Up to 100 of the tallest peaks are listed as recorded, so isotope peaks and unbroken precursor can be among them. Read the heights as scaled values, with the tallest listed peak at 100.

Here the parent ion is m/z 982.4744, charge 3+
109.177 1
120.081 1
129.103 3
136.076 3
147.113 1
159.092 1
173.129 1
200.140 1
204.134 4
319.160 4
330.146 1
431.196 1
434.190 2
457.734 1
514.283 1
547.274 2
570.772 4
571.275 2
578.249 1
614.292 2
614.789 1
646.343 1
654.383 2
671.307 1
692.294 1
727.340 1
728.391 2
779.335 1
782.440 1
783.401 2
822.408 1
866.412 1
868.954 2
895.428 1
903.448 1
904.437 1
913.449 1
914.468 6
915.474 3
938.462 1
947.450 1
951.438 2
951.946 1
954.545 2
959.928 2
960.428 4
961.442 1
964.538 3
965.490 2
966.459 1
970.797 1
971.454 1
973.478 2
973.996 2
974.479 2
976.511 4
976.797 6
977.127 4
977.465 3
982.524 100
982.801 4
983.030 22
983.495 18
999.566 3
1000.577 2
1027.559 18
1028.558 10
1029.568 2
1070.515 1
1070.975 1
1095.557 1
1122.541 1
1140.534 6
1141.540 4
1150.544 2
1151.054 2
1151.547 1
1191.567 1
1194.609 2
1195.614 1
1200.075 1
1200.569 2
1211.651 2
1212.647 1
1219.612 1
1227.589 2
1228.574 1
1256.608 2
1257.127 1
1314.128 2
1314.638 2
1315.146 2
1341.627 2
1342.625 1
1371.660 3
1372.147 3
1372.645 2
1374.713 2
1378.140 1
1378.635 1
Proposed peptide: TVIREEWLPSYTENSPEMHVLDN(deam)GK
Est. probability: 99%
Other candidates: -
Modified residues: deamidation on N23; Elemental formula: C129H197N33O44S; Calculated mass: 2944.3913 Da; Precursor mass error: +3.4 ppm; Backbone bonds with an ion: 15 of 24; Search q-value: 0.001; Species: Cellulophaga lytica; Neutral mass: 2944.401 Da; Stretches of unproven order: T1-E6, P9-S10, T12-E13, P16-M18
What each peak is: 129.10 y1-H2O, 136.08 imm. Y, 147.11 y1, 159.09 imm. W, 173.13 a2, 204.13 y2, 319.16 y3, 434.19 y4, 457.73 b7++, 514.28 b8++, 547.27 y5, 570.77 y10++, 571.28 y10++ isotope, 578.25 internal PSYTE, 614.29 y11++, 614.79 y11++ isotope, 646.34 y6, 671.31 y12++, 692.29 internal PSYTEN, 728.39 b6, 783.40 y7, 903.45 b15++, 914.47 b7, 915.47 b7 isotope, 959.93 y17++, 960.43 y17++ isotope, 976.80 parent-NH3+++, 977.13 parent-NH3+++ isotope, 977.47 parent-NH3+++ 2nd isotope, 999.57 a8, 1000.58 a8 isotope, 1027.56 b8, 1028.56 b8 isotope, 1029.57 b8 2nd isotope, 1122.54 y10-H2O, 1140.53 y10, 1141.54 y10 isotope, 1150.54 b19++, 1151.05 b19++ isotope, 1151.55 b19++ 2nd isotope, 1191.57 b20-NH3++, 1194.61 b10-NH3, 1195.61 b10-NH3 isotope, 1200.08 b20++, 1200.57 b20++ isotope, 1211.65 b10, 1212.65 b10 isotope, 1227.59 y11, 1256.61 b21++, 1314.13 b22++, 1314.64 b22++ isotope, 1315.15 b22++ 2nd isotope, 1341.63 y12, 1342.63 y12 isotope, 1371.66 b23++, 1374.71 b11

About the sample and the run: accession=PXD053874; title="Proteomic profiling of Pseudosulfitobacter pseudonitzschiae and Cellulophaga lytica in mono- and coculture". Organisms in this study: Cellulophaga lytica and Pseudosulfitobacter pseudonitzschiae. Digest: trypsin. Measured on Orbitrap Exploris 480 (HCD).